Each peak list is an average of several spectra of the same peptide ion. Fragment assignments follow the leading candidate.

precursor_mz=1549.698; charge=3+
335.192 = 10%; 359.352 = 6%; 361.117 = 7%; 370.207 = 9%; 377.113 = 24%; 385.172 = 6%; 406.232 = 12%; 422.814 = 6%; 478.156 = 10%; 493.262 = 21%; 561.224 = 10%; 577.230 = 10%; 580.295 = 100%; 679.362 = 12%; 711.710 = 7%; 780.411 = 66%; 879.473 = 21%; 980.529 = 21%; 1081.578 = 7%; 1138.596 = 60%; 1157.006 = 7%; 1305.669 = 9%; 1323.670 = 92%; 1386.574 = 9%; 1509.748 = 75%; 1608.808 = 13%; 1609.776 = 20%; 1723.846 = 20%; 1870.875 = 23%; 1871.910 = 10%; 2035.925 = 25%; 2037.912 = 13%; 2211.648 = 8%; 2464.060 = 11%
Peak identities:
y3: 335.192
y4: 406.232
y5: 493.262
y6: 580.295
y7: 679.362
y8: 780.411
y9: 879.473
y10: 980.529
y11: 1081.578
y12: 1138.596
y14: 1323.670
y15: 1509.748
y16: 1608.808
y17: 1723.846
y36^2: 2035.925
b5: 577.230
y14-H2O: 1305.669
internal-NM[Oxidation]D: 377.113
internal-PADT: 385.172
internal-TNM[Oxidation]D: 478.156
Ranked matches:
1. VTNM[Oxidation]DPADTATYYC[Carbamidomethyl]ARDMIFNFYFDVWGQGTTVTVSSASTK [85%]
2. another sequence or form [15%]
Chemical formula: C205H300N50O68S3; Calculated mass: 4646.0716 Da; Bonds covered: 15 of 40

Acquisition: Fragmentation was carried out by HCD.